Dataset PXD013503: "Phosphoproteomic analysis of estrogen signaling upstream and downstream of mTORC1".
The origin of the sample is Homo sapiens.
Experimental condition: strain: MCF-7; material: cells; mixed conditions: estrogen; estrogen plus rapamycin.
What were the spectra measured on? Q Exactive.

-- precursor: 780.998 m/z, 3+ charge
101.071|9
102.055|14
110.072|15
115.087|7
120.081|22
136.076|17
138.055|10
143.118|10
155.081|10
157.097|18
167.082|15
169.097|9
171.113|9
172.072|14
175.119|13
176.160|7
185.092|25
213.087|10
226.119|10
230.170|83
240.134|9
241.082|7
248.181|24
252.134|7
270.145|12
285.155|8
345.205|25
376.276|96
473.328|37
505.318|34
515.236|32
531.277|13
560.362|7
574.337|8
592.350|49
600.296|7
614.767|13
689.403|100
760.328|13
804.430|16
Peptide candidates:
  [+229.1629]-WDS[+79.9663]C[+57.0215]DS[+79.9663]LNGLDPSEK[+229.1629] (99%)
Share of listed intensity explained: 67% | From protein: Epidermal growth factor receptor kinase substrate 8-like protein 1 (EPS8L1, Q8TE68) | Neutral mass: 2339.972 Da | Residues whose order the peaks leave open: W1-D2, S3-L10
Ion assignments: 376.28 = y1 | 505.32 = y2 | 592.35 = y3 | 689.40 = y4 | 345.21 = y4^2 | 804.43 = y5 | 531.28 = b2 | 574.34 = y3-18 | 600.30 = b3-98 | 760.33 = b4-98 | 143.12 = internal-GL-28 | 157.10 = internal-PS-28 | 167.08 = internal-PS-18 | 171.11 = internal-GL | 172.07 = internal-NG | 185.09 = internal-PS | 213.09 = internal-DP | 285.16 = internal-LNG | 102.06 = imm(E) | 230.17 = tag ion